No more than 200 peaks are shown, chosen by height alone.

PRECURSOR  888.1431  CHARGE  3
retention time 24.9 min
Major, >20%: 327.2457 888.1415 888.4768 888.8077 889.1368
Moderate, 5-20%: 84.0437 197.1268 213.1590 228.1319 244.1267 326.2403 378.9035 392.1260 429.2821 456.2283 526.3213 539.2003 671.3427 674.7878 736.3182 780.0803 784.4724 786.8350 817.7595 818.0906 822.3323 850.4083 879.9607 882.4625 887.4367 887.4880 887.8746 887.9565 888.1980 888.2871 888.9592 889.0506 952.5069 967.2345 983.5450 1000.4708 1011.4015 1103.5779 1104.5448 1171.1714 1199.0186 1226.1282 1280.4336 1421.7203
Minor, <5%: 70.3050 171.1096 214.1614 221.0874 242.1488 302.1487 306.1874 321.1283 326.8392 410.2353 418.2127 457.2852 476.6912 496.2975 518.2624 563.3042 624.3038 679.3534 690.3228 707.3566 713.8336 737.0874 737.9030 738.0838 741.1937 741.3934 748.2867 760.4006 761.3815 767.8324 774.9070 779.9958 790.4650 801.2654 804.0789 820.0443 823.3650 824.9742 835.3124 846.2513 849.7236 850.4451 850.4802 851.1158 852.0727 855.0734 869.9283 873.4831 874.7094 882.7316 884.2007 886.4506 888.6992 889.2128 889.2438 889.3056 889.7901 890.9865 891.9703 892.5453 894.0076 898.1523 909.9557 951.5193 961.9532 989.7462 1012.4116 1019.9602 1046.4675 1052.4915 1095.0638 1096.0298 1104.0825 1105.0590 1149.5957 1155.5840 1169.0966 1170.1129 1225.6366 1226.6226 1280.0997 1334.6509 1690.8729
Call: IVLMPVHTDADIDKIQLEIQAGSR 90%
Modified residues: none
Monoisotopic mass: 2661.4160 Da
Precursor mass error: -3.2 ppm
Share of listed intensity explained: 39%
Bonds covered: 10 of 23
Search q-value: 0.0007
Residues the ladder does not order: P5-H7, D9-K14, I15-Q16, E18-I19, Q20-R24
Annotated peaks:
| m/z | ion |
|---|---|
| 888.4768 | precursor+++ isotope |
| 888.8077 | precursor+++ 2nd isotope |
| 888.1415 | precursor+++ |
| 889.1368 | precursor+++ 3rd isotope |
| 213.1590 | b2 |
| 326.2403 | b3 |
| 84.0437 | imm. E-H2O |
| 1103.5779 | y20++ |
| 882.4625 | precursor-NH3+++ |
| 850.4451 | y23+++ |
| 760.4006 | y7 |
| 1225.6366 | y22++ |
| 302.1487 | y3-NH3 |
| 873.4831 | y8 |
| 1095.0638 | y20-NH3++ |
| 774.9070 | b14++ |
| 790.4650 | b7 |
| 1104.0825 | y20++ isotope |
| 1169.0966 | y21++ |
| 886.4506 | y16++ |
| 214.1614 | b2 isotope |
| 518.2624 | y5 |
| 457.2852 | b4 |

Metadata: Digestion was done with trypsin. Fragmentation type: CID.